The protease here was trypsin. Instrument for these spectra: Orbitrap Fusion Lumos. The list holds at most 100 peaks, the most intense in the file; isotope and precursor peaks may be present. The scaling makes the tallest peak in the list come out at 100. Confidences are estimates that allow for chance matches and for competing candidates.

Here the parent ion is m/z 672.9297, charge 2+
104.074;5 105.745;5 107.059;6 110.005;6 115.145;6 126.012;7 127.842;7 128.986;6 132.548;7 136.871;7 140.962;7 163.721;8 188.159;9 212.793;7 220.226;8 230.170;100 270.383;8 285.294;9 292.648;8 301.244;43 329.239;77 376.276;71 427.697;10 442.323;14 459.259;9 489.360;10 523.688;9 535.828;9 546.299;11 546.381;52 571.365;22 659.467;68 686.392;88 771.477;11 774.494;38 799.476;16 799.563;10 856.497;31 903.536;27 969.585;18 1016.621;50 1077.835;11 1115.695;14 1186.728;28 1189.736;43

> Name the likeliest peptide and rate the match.
(+229.16)-VLEDLGLK(+229.16)
Assignment confidence: 99%

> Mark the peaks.
230.170  tag ion
686.392  b4+
329.239  b1+
376.276  y1+
659.467  y4+
546.381  y3+
1016.621  y7+
301.244  a1+
774.494  y5+
856.497  b6+
903.536  y6+
571.365  b3+
969.585  b7+
799.476  b5+
442.323  b2+
771.477  a5+
489.360  y2+

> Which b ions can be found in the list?
b1, b2, b3, b4, b5, b6 and b7.

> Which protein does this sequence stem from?
Squalene monooxygenase (SQLE, A0A8C0MWQ3), residues 173 to 180.

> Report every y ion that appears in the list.
y1, y2, y3, y4, y5, y6 and y7.